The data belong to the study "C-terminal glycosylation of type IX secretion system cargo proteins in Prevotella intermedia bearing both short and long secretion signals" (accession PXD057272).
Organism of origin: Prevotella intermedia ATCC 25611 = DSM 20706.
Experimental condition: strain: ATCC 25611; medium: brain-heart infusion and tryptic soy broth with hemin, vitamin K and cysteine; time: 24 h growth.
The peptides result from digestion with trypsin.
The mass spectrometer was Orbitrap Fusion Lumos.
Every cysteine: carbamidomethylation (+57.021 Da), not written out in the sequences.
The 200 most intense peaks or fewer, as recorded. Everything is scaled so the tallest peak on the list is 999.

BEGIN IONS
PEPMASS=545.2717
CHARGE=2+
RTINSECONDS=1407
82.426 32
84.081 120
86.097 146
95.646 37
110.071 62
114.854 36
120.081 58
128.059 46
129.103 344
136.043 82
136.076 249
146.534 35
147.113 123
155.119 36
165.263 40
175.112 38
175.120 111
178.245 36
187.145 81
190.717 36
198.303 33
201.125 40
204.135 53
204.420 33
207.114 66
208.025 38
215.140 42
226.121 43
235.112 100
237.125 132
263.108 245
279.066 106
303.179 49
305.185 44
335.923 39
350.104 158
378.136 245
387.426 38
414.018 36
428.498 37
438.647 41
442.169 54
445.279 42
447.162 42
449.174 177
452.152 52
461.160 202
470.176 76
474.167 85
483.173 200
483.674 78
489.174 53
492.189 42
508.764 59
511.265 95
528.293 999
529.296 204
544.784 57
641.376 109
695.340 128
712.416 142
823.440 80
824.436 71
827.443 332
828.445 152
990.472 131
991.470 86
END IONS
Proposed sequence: VM[Dioxidation]DAIPQQR
Estimated confidence: 0.90
Competing matches: none
PTMs: dioxidation on M2
Elemental formula: C44H76N14O16S
Matched intensity: 51%
Bonds covered: 7 of 8
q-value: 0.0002
Fragment ions: 175.120: y(1); 303.179: y(2); 528.293: y(4); 641.376: y(5); 712.416: y(6); 827.443: y(7); 990.472: y(8); 263.108: b(2); 378.136: b(3); 449.174: b(4); 511.265: y(4)-NH3; 235.112: a(2); 226.121: int. PQ; 279.066: int. M[Dioxidation]D; 350.104: int. M[Dioxidation]DA; 86.097: immonium L/I; 529.296: y(4) isotope; 828.445: y(7) isotope; 991.470: y(8) isotope